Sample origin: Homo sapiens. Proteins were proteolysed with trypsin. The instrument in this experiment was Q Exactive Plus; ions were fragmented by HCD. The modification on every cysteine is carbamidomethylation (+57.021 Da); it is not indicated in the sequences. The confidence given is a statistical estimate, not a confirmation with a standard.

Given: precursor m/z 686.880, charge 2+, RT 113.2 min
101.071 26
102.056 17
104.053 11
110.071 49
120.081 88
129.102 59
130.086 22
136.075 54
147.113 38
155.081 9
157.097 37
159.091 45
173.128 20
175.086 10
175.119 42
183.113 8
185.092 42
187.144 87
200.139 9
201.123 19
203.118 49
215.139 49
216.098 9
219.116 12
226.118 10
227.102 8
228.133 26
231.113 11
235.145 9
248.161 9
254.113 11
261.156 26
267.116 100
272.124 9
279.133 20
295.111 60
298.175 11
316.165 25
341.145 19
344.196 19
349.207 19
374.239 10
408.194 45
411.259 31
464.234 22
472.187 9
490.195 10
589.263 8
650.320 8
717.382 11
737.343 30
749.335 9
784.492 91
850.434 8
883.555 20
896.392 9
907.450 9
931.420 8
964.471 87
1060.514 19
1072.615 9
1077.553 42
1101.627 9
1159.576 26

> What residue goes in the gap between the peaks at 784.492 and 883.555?
The distance between the peaks is 99.063, which fits the residue mass of valine (V), 99.068.

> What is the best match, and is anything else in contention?
SPSSMVPSILINK
Assignment confidence: very strong, 99%
Other candidates: none

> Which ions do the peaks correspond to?
784.49 [y7], 129.10 [y1-H2O], 185.09 [b2], 147.11 [y1], 157.10 [a2], 411.26 [int(PSIL)], 261.16 [y2], 130.09 [y1-NH3], 883.56 [y8], 341.15 [b4-H2O], 254.11 [b3-H2O], 104.05 [Imm-M], 298.18 [int(PSI)], 490.20 [b5], 374.24 [y3], 472.19 [b5-H2O], 272.12 [b3], 1101.63 [y10], 589.26 [b6]

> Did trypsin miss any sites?
None.

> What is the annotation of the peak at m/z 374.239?
The signal at m/z 374.239 corresponds to y3, namely the last 3 residues (INK), charge 1+.

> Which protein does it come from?
Glutathione hydrolase 5 proenzyme (GGT5, P36269), residues 467 to 479.